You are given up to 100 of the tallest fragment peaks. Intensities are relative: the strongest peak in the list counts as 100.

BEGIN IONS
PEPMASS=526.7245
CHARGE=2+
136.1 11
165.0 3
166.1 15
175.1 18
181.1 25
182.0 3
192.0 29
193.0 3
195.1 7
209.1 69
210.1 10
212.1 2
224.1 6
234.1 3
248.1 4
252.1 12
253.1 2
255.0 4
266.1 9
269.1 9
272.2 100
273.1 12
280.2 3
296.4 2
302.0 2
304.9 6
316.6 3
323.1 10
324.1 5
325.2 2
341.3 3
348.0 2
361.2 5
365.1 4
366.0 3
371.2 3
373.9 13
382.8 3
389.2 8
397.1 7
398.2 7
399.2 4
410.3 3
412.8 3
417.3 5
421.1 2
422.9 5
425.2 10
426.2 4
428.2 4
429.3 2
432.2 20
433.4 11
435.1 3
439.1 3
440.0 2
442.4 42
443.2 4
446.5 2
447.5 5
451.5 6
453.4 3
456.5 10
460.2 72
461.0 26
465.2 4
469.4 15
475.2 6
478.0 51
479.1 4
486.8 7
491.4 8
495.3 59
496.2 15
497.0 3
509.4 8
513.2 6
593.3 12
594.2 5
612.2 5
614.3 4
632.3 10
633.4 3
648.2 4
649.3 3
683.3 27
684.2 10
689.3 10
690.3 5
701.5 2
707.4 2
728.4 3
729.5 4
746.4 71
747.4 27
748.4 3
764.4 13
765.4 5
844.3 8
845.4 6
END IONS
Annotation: y1 +R 175.1; y2 +P 272.2; y4 +GS(ph) 496.2; y5 +P 593.3; y8 +GGH 844.3; y9 2+ +H 491.4; b2 +AH 209.1; b3 +G 266.1; b4 +G 323.1; b5 +H 460.2; b7 +PG 614.3; y3-H3PO4 341.3; y4-H3PO4 398.2; y5-H3PO4 495.3; y6-H3PO4 632.3; y7-H3PO4 689.3; y8-H3PO4 746.4; y8-H3PO4 2+ 373.9; y9-H3PO4 2+ 442.4; b8-H3PO4 683.3; a2 181.1; a5 432.2; prec-H3PO4 2+ 478.0; y5 iso1 594.2; y6-H3PO4 iso1 633.4; b8-H3PO4 iso1 684.2; y7-H3PO4 iso1 690.3; y8-H3PO4 iso1 747.4
Candidates, best first:
  AHGGHPGS(ph)PR	0.99
PTMs: phosphorylation on S8
Chemical formula: C40H62N17O15P
Calculated monoisotopic mass: 1051.4349 Da
Bond coverage: 9 of 9
Protein: Proline-rich transmembrane protein 2 (Prrt2, E9PUL5)
Protein's organism: Mus musculus
Observed mass: 1051.434 Da

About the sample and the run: Derived from Mus musculus. These spectra were measured on Orbitrap Fusion Lumos. Fragment tolerance: 0.5 m/z.